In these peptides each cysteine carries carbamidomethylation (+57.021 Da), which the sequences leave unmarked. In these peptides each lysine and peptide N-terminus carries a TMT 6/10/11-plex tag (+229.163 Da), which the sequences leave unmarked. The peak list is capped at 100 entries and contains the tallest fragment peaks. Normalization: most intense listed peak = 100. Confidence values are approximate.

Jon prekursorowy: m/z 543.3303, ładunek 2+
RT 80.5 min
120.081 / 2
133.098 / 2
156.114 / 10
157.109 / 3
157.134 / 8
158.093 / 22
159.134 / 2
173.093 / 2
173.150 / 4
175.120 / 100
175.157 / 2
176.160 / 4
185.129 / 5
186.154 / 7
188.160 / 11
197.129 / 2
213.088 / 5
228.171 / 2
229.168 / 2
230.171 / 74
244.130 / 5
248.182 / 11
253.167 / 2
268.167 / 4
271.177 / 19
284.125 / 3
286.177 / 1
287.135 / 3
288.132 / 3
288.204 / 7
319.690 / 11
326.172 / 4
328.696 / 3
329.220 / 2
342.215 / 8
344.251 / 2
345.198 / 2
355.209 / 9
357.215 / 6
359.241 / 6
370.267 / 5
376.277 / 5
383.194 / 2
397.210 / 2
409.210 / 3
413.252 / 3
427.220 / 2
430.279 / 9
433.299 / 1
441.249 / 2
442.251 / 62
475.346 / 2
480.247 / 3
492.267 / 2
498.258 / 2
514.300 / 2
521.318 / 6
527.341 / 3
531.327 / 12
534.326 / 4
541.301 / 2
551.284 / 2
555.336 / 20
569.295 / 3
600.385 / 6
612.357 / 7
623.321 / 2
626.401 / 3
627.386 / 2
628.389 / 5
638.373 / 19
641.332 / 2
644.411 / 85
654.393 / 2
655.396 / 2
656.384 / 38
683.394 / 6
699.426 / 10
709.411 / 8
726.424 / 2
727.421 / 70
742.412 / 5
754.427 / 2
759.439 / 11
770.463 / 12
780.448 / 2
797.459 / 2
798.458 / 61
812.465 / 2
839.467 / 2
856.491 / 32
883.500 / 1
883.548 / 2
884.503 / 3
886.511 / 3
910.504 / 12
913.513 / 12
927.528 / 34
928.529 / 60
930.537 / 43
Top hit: PDLTAALR
P(correct): 99%
PTMs: only the fixed ones | Mass error: +1.6 ppm | Cleavages seen: 7 of 7 | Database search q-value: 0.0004
Fragment ions:
  157.109 y1-H2O
  157.134 int AL-CO
  158.093 y1-NH3
  173.093 int TA
  175.120 y1
  185.129 int AL
  230.171 tag ion
  244.130 int TAA
  268.167 int LTA-H2O
  271.177 y2-NH3
  286.177 int LTA
  288.204 y2
  342.215 y3-NH3
  357.215 int LTAA
  359.241 y3
  413.252 y4-NH3
  430.279 y4
  442.251 b2
  514.300 y5-NH3
  527.341 a3
  531.327 y5
  534.326 p-H2O²⁺
  555.336 b3
  626.401 y6-H2O
  627.386 y6-NH3
  628.389 a4
  638.373 b4-H2O
  644.411 y6
  656.384 b4
  699.426 a5
  709.411 b5-H2O
  727.421 b5
  742.412 y7-NH3
  759.439 y7
  770.463 a6
  780.448 b6-H2O
  798.458 b6

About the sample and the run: Sample from Mus musculus. Recorded for this sample: material: spinal cord, Triton X-100 insoluble fraction; extract: 0.5% Triton X-100 insoluble fraction. Proteins were cut into peptides with trypsin. Note that the instrument was Orbitrap Fusion Lumos.